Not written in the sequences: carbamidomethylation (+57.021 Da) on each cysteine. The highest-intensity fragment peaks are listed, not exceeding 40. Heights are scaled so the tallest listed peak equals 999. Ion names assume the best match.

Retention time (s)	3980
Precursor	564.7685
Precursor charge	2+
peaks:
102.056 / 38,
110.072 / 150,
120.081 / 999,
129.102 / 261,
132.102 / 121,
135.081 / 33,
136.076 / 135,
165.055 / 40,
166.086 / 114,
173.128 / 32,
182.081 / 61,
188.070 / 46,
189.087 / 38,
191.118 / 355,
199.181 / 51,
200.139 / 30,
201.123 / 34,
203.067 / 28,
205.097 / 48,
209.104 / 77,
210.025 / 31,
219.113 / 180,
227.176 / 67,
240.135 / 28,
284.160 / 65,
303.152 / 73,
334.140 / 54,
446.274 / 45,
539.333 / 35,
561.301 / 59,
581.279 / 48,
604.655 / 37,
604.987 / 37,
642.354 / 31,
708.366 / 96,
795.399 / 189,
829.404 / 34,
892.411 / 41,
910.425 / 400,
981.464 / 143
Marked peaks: F immonium = 120.081, y8 = 910.425, a2 = 191.118, y7 = 795.399, b2 = 219.113, y9 = 981.464, y1 = 132.102, y6 = 708.366, y5 = 561.301, b3 = 334.140, y4 = 446.274, y8-H2O = 892.411, DS internal = 203.067
Ranking:
1) FADSFDRGTL | 0.99
Modifications: none; Molecular formula: C50H73N13O17; Monoisotopic mass: 1127.5247 Da; Precursor error: -2.0 ppm; Explained intensity: 62%; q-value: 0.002; From protein: Calnexin (CANX, P27824); Species: Homo sapiens; Observed mass: 1127.522 Da; Order not fixed by the main ion series: R7-T9

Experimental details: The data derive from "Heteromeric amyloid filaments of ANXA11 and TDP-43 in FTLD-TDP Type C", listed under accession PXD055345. Organism(s): Homo sapiens. The sample: material: prefrontal cortex, sarkosyl-insoluble filament extract; clinical group: FTLD-TDP type C; extract: sarkosyl-insoluble, chymotrypsin digest; fraction: 3. The protein sample was treated with chymotrypsin for digestion. Which instrument and fragmentation? Q Exactive Plus and HCD.